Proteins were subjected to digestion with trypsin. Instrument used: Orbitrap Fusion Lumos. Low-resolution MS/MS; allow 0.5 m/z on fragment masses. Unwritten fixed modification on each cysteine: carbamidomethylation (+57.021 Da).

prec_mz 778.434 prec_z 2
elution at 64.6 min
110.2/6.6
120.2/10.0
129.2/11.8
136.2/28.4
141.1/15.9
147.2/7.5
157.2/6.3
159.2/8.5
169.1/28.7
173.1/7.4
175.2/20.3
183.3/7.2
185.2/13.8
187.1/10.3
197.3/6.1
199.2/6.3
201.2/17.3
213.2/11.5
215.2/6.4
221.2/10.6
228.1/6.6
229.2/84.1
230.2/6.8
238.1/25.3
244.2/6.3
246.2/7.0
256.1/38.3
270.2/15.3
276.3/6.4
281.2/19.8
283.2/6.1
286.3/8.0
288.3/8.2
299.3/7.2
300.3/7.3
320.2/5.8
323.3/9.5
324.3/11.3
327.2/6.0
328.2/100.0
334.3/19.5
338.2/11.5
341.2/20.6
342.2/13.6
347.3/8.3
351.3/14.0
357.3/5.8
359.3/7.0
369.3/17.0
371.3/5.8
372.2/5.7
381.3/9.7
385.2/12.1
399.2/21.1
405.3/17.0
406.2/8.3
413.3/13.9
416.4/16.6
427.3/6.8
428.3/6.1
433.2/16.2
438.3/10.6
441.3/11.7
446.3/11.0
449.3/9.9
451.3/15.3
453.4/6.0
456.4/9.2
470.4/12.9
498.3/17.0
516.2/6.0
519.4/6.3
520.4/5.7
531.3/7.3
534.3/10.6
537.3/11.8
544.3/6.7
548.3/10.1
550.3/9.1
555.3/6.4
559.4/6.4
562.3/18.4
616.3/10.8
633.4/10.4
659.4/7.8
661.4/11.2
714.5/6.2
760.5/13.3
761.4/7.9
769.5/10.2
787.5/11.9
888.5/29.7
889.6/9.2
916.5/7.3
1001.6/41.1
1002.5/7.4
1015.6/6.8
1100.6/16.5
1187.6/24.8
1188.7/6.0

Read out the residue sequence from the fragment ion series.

Precursor record: m/z 778.434 | charge 2+ | neutral mass 1554.853 Da.

From a start of water plus a proton (19.018), the y ions read from the C-terminal end:
y1 175.2: +156.2 = R
y3 416.4: +241.2 = a gap consistent with K/Q + L/I
y4 531.3: +114.9 = D
y5 659.4: +128.1 = K/Q
y6 787.5: +128.1 = K/Q
y7 888.5: +101.0 = T
y8 1001.6: +113.1 = L/I
y9 1100.6: +99.0 = V
y10 1187.6: +87.0 = S
The last y ion falls 368.3 short of MH+, which corresponds to residues not identified by this step

Reading the b ions from the N-terminus, with a proton (1.007) as the start:
b2 169.1: +168.1 = a gap consistent with A + P
b3 256.1: +87.0 = S
b4 369.3: +113.2 = L/I
b5 456.4: +87.1 = S
b6 555.3: +98.9 = V

So far the sequence reads <168.1>SLSVLT(K/Q)(K/Q)D<241.2>R, with masses in place of the unread parts. I and L are not distinguished.

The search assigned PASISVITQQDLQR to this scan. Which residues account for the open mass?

Gap 168.1 -> PA (168.090)
Gap 241.2 -> LQ (241.143)
Calculated mass 1554.837 Da; observed 1554.853 Da.

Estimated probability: 90%
Peak annotations: {"141.1": "a2", "157.2": "y1-H2O", "169.1": "b2", "175.2": "y1", "228.1": "a3", "238.1": "b3-H2O", "256.1": "b3", "341.2": "a4", "351.3": "b4-H2O", "369.3": "b4", "399.2": "y3-NH3", "416.4": "y3", "438.3": "b5-H2O", "456.4": "b5", "531.3": "y4", "537.3": "b6-H2O", "555.3": "b6", "659.4": "y5", "787.5": "y6", "888.5": "y7", "889.6": "y7+i", "1001.6": "y8", "1002.5": "y8+i", "1100.6": "y9", "1187.6": "y10", "1188.7": "y10+i"}